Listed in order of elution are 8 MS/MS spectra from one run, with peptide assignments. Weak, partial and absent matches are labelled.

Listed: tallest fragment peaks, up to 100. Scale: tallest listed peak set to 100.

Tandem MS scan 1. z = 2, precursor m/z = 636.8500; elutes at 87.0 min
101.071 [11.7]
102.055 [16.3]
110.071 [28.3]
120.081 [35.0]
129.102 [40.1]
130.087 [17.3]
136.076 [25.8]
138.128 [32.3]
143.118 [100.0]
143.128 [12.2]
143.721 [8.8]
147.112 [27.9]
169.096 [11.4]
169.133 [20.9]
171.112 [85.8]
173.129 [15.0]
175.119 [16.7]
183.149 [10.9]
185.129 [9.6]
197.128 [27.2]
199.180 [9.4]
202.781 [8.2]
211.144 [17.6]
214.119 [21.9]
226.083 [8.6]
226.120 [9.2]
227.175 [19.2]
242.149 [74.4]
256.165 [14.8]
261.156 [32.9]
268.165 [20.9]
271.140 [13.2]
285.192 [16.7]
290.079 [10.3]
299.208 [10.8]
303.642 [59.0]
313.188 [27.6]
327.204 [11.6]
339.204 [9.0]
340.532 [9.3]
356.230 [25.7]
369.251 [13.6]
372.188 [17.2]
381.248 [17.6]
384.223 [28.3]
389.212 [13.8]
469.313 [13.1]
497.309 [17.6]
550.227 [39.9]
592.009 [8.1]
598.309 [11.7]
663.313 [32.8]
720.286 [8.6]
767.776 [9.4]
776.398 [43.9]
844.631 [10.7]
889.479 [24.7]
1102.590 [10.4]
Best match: GLAAALLLC[Carbamidomethyl]Q[Deamidated]NK, 0.85; GLAAALLLC[Carbamidomethyl]QN[Deamidated]K, 0.10
Mods: carbamidomethylation on C9 and deamidation on Q10; Protein match: U4/U6.U5 tri-snRNP-associated protein 1 (SART1, O43290); Species: Homo sapiens
Matched peaks (first sequence):
| m/z | ion |
|---|---|
| 143.118 | a2+ |
| 171.112 | b2+ |
| 242.149 | b3+ |
| 776.398 | y6+ |
| 129.102 | y1-H2O+ |
| 550.227 | y4+ |
| 261.156 | y2+ |
| 663.313 | y5+ |
| 384.223 | b5+ |
| 147.112 | y1+ |
| 313.188 | b4+ |
| 356.230 | a5+ |
| 889.479 | y7+ |
| 214.119 | internal-AAA |
| 227.175 | internal-LL |
| 497.309 | b6+ |
| 130.087 | y1-NH3+ |
| 372.188 | y3-H2O+ |
| 285.192 | a4+ |
| 256.165 | internal-LAA |
| 369.251 | internal-AALL |
| 469.313 | a6+ |
| 327.204 | internal-LAAA |
| 1102.590 | y10+ |
| 290.079 | internal-C[Carbamidomethyl]Q[Deamidated] |
| 185.129 | internal-LA |
| 199.180 | internal-LL-CO |

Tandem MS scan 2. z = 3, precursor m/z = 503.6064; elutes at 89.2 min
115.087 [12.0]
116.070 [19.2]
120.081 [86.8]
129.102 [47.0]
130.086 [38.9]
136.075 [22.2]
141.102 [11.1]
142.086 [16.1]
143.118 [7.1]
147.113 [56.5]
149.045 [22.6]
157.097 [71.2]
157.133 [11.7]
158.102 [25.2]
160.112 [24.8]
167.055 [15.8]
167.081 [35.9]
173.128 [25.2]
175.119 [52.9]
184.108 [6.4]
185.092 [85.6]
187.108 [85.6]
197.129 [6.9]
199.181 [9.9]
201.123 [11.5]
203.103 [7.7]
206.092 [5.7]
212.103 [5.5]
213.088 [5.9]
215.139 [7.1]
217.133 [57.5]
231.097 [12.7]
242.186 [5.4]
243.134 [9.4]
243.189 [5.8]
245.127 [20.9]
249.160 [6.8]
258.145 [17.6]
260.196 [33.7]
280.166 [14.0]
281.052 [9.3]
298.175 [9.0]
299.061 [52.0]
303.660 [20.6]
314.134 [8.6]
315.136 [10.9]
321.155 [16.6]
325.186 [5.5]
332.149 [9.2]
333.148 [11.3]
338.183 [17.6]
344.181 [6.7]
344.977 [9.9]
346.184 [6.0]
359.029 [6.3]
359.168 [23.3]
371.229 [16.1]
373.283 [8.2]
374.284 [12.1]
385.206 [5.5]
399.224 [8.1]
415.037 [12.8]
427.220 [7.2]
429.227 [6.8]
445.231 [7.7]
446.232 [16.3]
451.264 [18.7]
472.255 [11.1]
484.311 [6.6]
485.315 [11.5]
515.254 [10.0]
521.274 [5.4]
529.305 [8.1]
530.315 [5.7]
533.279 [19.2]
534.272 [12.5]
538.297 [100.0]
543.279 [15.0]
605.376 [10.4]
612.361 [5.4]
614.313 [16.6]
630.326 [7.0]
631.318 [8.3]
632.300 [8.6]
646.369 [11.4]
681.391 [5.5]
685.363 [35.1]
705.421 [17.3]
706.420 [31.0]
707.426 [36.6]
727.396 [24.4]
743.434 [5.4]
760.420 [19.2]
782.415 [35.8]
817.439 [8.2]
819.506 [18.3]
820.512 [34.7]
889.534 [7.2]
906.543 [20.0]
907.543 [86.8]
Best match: LAK[Carboxymethyl]LQDPFSLYR, 0.65
Matched peaks:
| m/z | ion |
|---|---|
| 538.297 | y4+ |
| 120.081 | F immonium |
| 175.119 | y1+ |
| 782.415 | y6+ |
| 685.363 | y5+ |
| 727.396 | b6+ |
| 136.075 | Y immonium |
| 451.264 | y3+ |
| 338.183 | y2+ |
| 321.155 | y2-NH3+ |
| 371.229 | b3+ |
| 543.279 | internal-K[Carboxymethyl]LQD |
| 157.133 | a2+ |
| 298.175 | b5-NH3++ |
| 484.311 | b4+ |
| 521.274 | y4-NH3+ |

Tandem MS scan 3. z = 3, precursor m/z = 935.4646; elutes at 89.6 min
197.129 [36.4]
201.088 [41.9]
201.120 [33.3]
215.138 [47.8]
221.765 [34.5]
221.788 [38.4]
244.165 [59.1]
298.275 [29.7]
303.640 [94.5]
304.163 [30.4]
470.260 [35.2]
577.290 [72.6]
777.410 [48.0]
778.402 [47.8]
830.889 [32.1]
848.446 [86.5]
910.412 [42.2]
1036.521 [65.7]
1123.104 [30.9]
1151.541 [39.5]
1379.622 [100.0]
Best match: GGVGSVALVNHVYAVGGNDGMASLSSVER via the M+2 peak, 0.85
Mods: none; Protein match: Kelch-like protein 8 (KLHL8, Q9P2G9); Species: Homo sapiens
Matched peaks:
| m/z | ion |
|---|---|
| 1379.622 | y14+ |
| 848.446 | y8+ |
| 577.290 | y5+ |
| 1036.521 | y10+ |
| 777.410 | y7+ |
| 1151.541 | y11+ |
| 304.163 | y2+ |

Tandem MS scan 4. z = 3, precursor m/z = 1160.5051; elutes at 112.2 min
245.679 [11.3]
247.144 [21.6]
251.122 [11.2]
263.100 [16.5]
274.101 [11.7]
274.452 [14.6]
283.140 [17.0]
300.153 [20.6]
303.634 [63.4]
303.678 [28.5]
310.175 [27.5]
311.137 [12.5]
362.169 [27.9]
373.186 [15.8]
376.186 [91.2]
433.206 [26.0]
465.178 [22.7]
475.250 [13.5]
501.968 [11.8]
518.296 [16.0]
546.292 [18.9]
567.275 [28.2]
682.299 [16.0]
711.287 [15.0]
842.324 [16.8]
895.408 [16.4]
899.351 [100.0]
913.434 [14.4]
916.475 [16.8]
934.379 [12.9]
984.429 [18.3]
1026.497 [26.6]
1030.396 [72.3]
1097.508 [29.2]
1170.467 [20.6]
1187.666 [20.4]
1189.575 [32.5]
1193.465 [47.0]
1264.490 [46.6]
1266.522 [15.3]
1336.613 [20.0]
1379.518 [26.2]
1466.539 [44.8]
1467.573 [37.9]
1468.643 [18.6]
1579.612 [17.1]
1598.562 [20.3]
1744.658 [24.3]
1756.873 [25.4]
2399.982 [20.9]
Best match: LDFVAPATGAHNYTLYFMSDAYMGC[Carbamidomethyl]DQEYK via the M+1 peak, 0.85
Mods: carbamidomethylation on C25; Protein match: U5 small nuclear ribonucleoprotein 200 kDa helicase (SNRNP200, O75643); Species: Homo sapiens
Matched peaks:
| m/z | ion |
|---|---|
| 899.351 | y7+ |
| 376.186 | b3+ |
| 1030.396 | y8+ |
| 1193.465 | y9+ |
| 1264.490 | y10+ |
| 1466.539 | y12+ |
| 567.275 | y4+ |
| 362.169 | internal-DFV |
| 310.175 | y2+ |
| 1379.518 | y11+ |
| 433.206 | internal-DFVA |
| 1744.658 | y14+ |
| 247.144 | internal-FV |
| 546.292 | b5+ |
| 842.324 | y6+ |
| 263.100 | internal-DF |
| 518.296 | a5+ |
| 682.299 | y5+ |
| 475.250 | b4+ |
| 311.137 | internal-YF |
| 274.101 | internal-SDA |

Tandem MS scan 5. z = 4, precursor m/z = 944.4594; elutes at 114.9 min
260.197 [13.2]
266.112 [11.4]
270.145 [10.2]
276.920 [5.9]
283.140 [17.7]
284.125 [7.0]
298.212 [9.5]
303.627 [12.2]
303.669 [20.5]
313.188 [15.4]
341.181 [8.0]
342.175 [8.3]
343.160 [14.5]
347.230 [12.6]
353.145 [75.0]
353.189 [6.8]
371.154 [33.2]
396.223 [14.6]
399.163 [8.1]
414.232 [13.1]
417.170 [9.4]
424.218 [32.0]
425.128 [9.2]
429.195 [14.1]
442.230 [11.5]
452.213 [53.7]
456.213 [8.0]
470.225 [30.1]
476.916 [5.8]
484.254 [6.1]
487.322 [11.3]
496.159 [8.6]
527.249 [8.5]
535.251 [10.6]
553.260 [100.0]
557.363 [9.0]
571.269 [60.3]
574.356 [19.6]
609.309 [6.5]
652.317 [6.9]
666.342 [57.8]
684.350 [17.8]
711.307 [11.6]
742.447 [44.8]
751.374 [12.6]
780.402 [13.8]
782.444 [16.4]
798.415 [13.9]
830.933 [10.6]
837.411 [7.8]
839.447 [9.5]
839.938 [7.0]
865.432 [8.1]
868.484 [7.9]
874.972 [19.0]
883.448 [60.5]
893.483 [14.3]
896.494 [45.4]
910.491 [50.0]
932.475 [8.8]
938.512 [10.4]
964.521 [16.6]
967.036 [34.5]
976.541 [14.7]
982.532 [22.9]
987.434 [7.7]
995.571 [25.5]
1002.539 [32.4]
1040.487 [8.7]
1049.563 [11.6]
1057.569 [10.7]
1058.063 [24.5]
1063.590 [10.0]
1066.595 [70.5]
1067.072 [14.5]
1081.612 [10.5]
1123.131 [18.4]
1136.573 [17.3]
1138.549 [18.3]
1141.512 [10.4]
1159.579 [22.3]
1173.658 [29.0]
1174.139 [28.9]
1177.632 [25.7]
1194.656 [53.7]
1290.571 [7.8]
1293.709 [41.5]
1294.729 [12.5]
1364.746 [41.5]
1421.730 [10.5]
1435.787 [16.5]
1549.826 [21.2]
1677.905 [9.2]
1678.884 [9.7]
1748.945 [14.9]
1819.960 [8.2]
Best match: EGFTLLHLAVNSNTPVDDFHTNDVC[Carbamidomethyl]SFPNALVTK via the M+2 peak, 0.60; EGFTLLHLAVNSN[Deamidated]TPVDDFHTNDVC[Carbamidomethyl]SFPNALVTK via the M+1 peak, 0.25
Protein match: Protein fem-1 homolog B (FEM1B, Q9UK73); Species: Homo sapiens
Matched peaks (first sequence):
| m/z | ion |
|---|---|
| 742.447 | y7+ |
| 1177.632 | b11-H2O+ |
| 982.532 | b9+ |
| 1138.549 | y20++ |
| 1136.573 | y10+ |
| 964.521 | b9-H2O+ |
| 976.541 | y9+ |
| 893.483 | b8-H2O+ |
| 798.415 | b7+ |
| 780.402 | b7-H2O+ |
| 347.230 | y3+ |
| 1081.612 | b10+ |
| 1063.590 | b10-H2O+ |
| 417.170 | b4-H2O+ |
| 1040.487 | y18++ |
| 609.309 | y11-H2O++ |

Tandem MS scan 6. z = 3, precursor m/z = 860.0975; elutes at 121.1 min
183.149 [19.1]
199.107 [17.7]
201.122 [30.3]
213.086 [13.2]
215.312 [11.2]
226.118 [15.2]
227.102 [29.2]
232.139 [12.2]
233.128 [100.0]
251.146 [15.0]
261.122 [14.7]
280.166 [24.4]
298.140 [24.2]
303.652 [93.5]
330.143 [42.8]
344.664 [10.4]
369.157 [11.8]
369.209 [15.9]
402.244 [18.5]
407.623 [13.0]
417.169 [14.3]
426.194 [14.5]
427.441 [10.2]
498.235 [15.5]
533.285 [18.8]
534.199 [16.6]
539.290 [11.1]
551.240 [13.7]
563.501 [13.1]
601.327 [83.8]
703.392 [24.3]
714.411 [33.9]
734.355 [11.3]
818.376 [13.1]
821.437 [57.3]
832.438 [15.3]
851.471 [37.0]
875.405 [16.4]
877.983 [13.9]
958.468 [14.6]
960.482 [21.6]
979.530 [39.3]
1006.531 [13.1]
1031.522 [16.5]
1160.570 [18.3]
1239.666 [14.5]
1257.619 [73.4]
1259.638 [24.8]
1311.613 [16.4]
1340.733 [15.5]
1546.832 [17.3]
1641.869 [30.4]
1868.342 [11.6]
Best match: QFGM[Oxidation]APGIGPISFPEAQEGLMGIGR via the M+2 peak, 0.90
Mods: oxidation on M4; Protein match: Mitochondrial inner membrane m-AAA protease component paraplegin (SPG7, Q9UQ90); Species: Homo sapiens
Matched peaks:
| m/z | ion |
|---|---|
| 1257.619 | y12+ |
| 703.392 | y7+ |
| 298.140 | internal-PEA |
| 960.482 | y9+ |
| 533.285 | y5+ |
| 402.244 | y4+ |
| 1160.570 | y11+ |
| 534.199 | b5-NH3+ |
| 1031.522 | y10+ |
| 875.405 | b9+ |
| 832.438 | y8+ |
| 226.118 | internal-APG |
| 426.194 | internal-PEAQ |
| 818.376 | b8+ |
| 232.139 | y2+ |

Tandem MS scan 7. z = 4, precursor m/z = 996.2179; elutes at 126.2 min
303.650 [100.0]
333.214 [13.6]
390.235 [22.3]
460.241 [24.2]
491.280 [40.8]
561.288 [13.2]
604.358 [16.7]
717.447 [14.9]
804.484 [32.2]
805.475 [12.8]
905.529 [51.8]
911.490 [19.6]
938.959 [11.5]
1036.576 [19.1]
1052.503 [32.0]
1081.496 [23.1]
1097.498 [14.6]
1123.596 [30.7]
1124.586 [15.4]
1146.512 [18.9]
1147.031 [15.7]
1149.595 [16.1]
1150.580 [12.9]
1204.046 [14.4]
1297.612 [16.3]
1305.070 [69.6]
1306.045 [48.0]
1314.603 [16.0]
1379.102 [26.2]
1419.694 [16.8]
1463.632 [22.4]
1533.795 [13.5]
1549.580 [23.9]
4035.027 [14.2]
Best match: SLALDIDRDAEDQNRYLDGMDSDFTSMTSLLTGSVK via the M+2 peak, 0.90
Mods: none; Protein match: BET1-like protein (BET1L, Q9NYM9); Species: Homo sapiens
Matched peaks:
| m/z | ion |
|---|---|
| 1305.070 | b23++ |
| 905.529 | y9+ |
| 491.280 | y5+ |
| 804.484 | y8+ |
| 1052.503 | b18++ |
| 1123.596 | y11+ |
| 1463.632 | b26-H2O++ |
| 390.235 | y4+ |
| 1036.576 | y10+ |
| 1146.512 | b20++ |
| 604.358 | y6+ |
| 1297.612 | b12-NH3+ |
| 1314.603 | b12+ |
| 717.447 | y7+ |
| 1204.046 | b21++ |
| 333.214 | y3+ |

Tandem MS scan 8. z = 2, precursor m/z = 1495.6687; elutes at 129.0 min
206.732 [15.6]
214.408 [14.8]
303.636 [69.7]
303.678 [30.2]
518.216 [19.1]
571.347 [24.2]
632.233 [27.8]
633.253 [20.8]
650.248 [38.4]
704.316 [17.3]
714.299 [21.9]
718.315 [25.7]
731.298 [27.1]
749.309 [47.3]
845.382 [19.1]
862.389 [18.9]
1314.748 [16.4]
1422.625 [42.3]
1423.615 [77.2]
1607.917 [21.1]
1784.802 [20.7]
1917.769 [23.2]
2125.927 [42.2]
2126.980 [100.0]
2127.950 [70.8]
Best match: SGSSMEAVLPIMSQFPEIETC[Carbamidomethyl]VEC[Carbamidomethyl]SAK via the M+3 peak, 0.60
Matched peaks:
| m/z | ion |
|---|---|
| 749.309 | b8+ |
| 1422.625 | y12+ |
| 2125.927 | y18+ |
| 650.248 | b7+ |
| 632.233 | b7-H2O+ |
| 731.298 | b8-H2O+ |
| 1784.802 | y15+ |
| 862.389 | b9+ |

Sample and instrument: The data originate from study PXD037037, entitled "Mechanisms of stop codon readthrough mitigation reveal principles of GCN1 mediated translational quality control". The study covers Caenorhabditis elegans and Homo sapiens. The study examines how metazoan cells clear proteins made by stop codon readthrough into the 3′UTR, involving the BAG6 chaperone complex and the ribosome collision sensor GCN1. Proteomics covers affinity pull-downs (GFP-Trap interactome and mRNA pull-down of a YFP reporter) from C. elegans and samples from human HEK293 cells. Proteins were cut into peptides with trypsin. Instrument = Q Exactive HF; fragmentation = HCD.